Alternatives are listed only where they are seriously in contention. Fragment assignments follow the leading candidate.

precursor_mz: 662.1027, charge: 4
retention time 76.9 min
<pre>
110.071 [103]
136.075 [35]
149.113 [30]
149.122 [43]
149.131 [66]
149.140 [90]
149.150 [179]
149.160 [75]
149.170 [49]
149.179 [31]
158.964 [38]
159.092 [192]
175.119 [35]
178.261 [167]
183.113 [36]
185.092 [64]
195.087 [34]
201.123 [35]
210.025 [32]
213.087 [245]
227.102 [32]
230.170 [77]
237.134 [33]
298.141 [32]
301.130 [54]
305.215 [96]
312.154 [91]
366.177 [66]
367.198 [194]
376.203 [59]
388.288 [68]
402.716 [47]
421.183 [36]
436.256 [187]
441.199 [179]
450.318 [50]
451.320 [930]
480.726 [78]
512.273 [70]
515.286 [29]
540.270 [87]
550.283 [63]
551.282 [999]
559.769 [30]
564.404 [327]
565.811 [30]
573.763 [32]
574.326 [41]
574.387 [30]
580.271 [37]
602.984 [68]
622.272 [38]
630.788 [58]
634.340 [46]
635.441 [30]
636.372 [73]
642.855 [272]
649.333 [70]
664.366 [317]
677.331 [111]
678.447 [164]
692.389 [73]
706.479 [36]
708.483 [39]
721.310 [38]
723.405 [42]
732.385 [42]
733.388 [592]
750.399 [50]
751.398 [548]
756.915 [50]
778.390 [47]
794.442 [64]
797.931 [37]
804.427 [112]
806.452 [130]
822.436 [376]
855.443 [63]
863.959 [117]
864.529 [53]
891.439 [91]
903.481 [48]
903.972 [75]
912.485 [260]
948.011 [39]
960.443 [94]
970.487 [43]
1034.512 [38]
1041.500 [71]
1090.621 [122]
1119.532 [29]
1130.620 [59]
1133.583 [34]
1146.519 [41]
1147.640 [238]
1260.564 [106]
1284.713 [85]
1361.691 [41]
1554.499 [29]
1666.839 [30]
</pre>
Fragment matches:
H immonium	110.071
W immonium	159.092
int(IS-H2O)	183.113
int(PD-CO)	185.092
int(HG)	195.087
int(IS)	201.123
int(PD)	213.087
int(PE)	227.102
int(VH)	237.134
int(WN)	301.130
tag ion	305.215
int(PDV)	312.154
int(EVH)	366.177
int(HGPE)	421.183
b1	436.256
int(PDVE)	441.199
y1	451.320
int(PDVEV)	540.270
b2	551.282
y2	564.404
y7-NH3²⁺	565.811
y7²⁺	574.326
y8-NH3²⁺	634.340
a3	636.372
y8²⁺	642.855
b3	664.366
int(PDVEVH)	677.331
y3	678.447
y9²⁺	692.389
a4	723.405
b4-H2O	733.388
b4	751.398
y10²⁺	756.915
b12²⁺	778.390
a5	794.442
y11-NH3²⁺	797.931
b5-H2O	804.427
y11²⁺	806.452
b5	822.436
y12-NH3²⁺	855.443
y12²⁺	863.959
y4	864.529
b14²⁺	891.439
y13-H2O²⁺	903.481
y13-NH3²⁺	903.972
y13²⁺	912.485
y14²⁺	948.011
b7	1034.512
b16²⁺	1041.500
y6	1090.621
y7-NH3	1130.620
b8	1133.583
y7	1147.640
y8	1284.713
b10	1361.691
Putative IDs:
1. (tmtpro)-MDISAPDVEVHGPEWNLK(tmtpro) [99%]
Elemental formula: C106[13C]14H187N25[15N]4O35S; Calculated mass: 2644.3816 Da; Precursor error: +0.0 ppm; Matched intensity: 76%; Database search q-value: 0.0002; Protein: AHNAK nucleoprotein (Ahnak, E9Q616); Protein positions: 616-633; Order taken from the database: P13-E14

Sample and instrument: Sample origin: Mus musculus. Sample conditions: material: heart. Digestion protease: trypsin. Measured on Orbitrap Fusion Lumos (HCD).